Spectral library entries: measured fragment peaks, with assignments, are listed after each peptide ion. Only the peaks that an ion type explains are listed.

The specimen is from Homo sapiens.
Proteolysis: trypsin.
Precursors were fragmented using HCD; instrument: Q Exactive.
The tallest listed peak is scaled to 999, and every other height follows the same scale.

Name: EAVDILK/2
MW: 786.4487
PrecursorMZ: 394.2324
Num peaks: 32
102.055 63 a1
129.102 367 y1-H2O
130.086 400 y1-NH3
143.118 61 AV-CO internal
147.113 999 y1
171.112 30 AV internal
173.092 126 a2
183.076 160 b2-H2O
187.108 31 VD-CO internal
199.180 38 IL-CO internal
201.087 36 b2
201.123 127 DI-CO internal
215.103 104 VD internal
227.175 23 IL internal
229.118 145 DI internal
242.186 67 y2-H2O
243.170 18 y2-NH3
260.197 458 y2
282.145 97 b3-H2O
286.140 32 AVD internal
294.192 37 y5^2
328.187 115 VDI internal
342.202 28 DIL internal
373.281 207 y3
397.171 179 b4-H2O
399.224 21 AVDI internal
441.271 19 VDIL internal
470.299 22 y4-H2O
471.281 24 y4-NH3
488.307 739 y4
587.375 261 y5
658.411 56 y6
Estimated probability: 99%

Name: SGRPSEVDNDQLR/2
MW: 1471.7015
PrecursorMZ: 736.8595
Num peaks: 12
175.119 457 y1
301.162 888 b3
416.260 856 y3
645.332 986 y5
727.848 252 parent-H2O^2
760.354 151 y6
828.381 887 b8
859.423 209 y7
1057.452 816 b10
1075.494 135 y9
1172.554 999 y10
1298.580 147 b12
Estimated probability: 99%

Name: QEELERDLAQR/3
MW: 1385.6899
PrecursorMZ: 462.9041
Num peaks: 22
101.071 68 a1
102.055 143 immonium E
112.087 48 immonium R-NH3
158.092 44 y1-NH3
175.119 251 y1
240.098 45 b2-H2O
241.082 157 b2-NH3
303.177 70 y2
374.214 212 y3
379.717 213 y6^2
435.232 76 y7-H2O^2
441.701 69 b7-H2O^2
444.238 389 y7^2
456.900 999 parent-H2O^3
487.298 166 y4
500.780 442 y8^2
556.296 183 y9-H2O^2
565.301 483 y9^2
602.325 97 y5
620.816 54 y10-H2O^2
629.823 144 y10^2
883.381 79 b7-NH3
Estimated probability: 99%